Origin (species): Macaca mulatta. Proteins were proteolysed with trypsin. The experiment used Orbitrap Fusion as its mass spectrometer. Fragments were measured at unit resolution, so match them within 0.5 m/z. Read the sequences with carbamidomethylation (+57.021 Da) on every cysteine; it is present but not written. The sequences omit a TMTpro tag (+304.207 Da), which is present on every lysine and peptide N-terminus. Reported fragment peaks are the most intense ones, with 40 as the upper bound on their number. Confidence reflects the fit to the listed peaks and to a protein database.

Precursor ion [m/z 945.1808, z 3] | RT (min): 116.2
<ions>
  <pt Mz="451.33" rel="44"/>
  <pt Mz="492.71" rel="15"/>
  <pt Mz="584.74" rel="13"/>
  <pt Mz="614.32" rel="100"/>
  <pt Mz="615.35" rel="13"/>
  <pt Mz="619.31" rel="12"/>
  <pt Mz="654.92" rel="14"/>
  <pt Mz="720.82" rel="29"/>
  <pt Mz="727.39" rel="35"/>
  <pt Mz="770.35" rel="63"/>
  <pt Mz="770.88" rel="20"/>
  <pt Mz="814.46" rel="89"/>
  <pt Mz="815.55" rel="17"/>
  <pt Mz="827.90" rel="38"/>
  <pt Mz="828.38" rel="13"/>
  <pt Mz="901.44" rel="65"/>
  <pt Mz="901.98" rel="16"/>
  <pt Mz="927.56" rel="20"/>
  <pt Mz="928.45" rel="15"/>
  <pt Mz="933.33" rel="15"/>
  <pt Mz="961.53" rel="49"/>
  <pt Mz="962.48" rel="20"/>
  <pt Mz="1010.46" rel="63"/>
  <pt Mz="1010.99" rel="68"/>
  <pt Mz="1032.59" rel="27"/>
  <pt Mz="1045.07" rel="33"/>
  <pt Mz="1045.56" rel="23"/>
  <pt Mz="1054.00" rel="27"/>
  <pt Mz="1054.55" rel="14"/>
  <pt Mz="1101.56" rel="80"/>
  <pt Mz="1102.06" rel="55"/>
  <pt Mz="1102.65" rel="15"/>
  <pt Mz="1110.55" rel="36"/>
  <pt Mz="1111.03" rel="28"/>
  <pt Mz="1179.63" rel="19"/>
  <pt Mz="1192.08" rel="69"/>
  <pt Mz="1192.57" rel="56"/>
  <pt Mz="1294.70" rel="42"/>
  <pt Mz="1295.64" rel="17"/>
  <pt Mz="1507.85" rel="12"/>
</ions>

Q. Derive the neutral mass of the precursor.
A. Take the m/z, subtract 1.00728, multiply what remains by 3, and you get 2832.521 Da.

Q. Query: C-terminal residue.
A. Lysine (K)

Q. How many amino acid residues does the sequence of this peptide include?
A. Peptide length = 21 residues.

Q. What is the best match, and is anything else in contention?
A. GTHVDLGLASANVDFAFSLYK, probability 0.99

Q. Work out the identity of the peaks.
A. 451.33 y1, 492.71 b7 2+, 584.74 b9 2+, 614.32 y2, 615.35 y2 isotope, 619.31 b10-H2O 2+, 654.92 b11-H2O 2+, 720.82 b12 2+, 727.39 y3, 770.35 b13 2+, 814.46 y4 or b5, 827.90 b14 2+, 901.44 b15 2+, 927.56 b6, 928.45 b6 isotope, 961.53 y5, 962.48 y5 isotope, 1010.46 y16 2+ or b17 2+, 1032.59 y6, 1045.07 b18-H2O 2+, 1054.00 b18 2+, 1101.56 b19-H2O 2+, 1110.55 b19 2+, 1179.63 y7, 1192.08 b20 2+, 1294.70 y8, 1295.64 y8 isotope, 1507.85 y10

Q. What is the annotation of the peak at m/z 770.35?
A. Assignment for m/z 770.35: b13 2+, i.e. the first 13 residues (GTHVDLGLASANV), charge 2+.